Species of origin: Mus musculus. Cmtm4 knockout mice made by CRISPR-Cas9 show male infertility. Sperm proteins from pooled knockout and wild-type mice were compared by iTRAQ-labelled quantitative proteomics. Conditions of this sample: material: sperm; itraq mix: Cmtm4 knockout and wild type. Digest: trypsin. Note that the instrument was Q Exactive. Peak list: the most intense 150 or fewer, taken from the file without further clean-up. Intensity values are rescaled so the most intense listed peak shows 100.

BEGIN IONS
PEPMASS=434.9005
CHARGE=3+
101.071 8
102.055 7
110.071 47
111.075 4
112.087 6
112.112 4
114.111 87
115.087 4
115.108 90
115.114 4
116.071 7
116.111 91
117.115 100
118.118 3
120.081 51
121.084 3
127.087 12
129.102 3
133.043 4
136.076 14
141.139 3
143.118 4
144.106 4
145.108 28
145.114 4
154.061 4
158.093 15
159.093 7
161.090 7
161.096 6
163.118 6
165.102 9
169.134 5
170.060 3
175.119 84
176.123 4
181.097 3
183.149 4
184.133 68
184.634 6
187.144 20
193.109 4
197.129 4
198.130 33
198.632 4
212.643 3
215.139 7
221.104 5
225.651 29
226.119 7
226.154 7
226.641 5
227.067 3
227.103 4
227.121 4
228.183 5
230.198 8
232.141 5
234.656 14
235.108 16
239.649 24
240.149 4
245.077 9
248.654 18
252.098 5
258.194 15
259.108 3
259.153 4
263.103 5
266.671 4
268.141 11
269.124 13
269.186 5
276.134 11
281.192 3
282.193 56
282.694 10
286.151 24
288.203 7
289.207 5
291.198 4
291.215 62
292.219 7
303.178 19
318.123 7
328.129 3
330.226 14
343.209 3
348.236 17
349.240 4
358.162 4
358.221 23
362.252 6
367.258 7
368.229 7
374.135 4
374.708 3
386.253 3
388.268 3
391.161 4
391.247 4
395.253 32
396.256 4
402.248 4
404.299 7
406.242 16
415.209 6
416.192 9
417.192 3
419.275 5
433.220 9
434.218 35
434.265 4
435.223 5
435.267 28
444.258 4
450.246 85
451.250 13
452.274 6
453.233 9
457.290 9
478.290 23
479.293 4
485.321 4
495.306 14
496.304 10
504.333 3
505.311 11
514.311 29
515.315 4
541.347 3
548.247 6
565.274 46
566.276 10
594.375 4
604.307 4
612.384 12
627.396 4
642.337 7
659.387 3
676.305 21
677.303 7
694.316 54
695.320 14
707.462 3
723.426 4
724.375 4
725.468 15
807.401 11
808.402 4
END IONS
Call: [+144.1021]-IHTLEDFQR, 99%
Mods: an iTRAQ 4-plex tag on the N-terminus
Calculated mass: 1301.6850 Da
Mass error: -4.1 ppm
Cleavages seen: 8 of 8
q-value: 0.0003
Protein: 3-hydroxyacyl-CoA dehydrogenase type-2 (Hsd17b10, O08756)
Protein positions: 108-116
Order taken from the database: none
Ion assignments: 117.115 tag reporter, 116.111 tag reporter, 115.108 tag reporter, 114.111 tag reporter, 450.246 y3, 175.119 y1, 694.316 y5, 120.081 immonium F, 110.071 immonium H, 565.274 y4, 198.130 b2²⁺, 395.253 b2, 145.108 whole tag, 286.151 y2-NH3, 239.649 b3-H2O²⁺, 478.290 b3-H2O, 676.305 y5-H2O, 187.144 int. TL-CO, 303.178 y2, 248.654 b3²⁺, 235.108 int. DF-CO, 158.093 y1-NH3, 258.194 b1, 695.320 y5 13C, 451.250 y3 13C, 807.401 y6, 276.134 int. FQ, 566.276 y4 13C, 245.077 int. ED, 433.220 y3-NH3, 230.198 a1, 101.071 immonium Q, 677.303 y5-H2O 13C, 215.139 int. TL, 102.055 immonium E, 367.258 a2, 548.247 y4-NH3, 112.087 immonium R-NH3, 263.103 int. DF, 198.632 b2²⁺ 13C, 115.114 tag reporter, 479.293 b3-H2O 13C, 358.162 int. LED, 808.402 y6 13C, 391.161 int. DFQ, 240.149 b3-H2O²⁺ 13C, 176.123 y1 13C, 396.256 b2 13C, 197.129 int. TL-H2O, 111.075 immonium H 13C, 227.067 int. ED-H2O, 118.118 tag reporter 13C, 121.084 immonium F 13C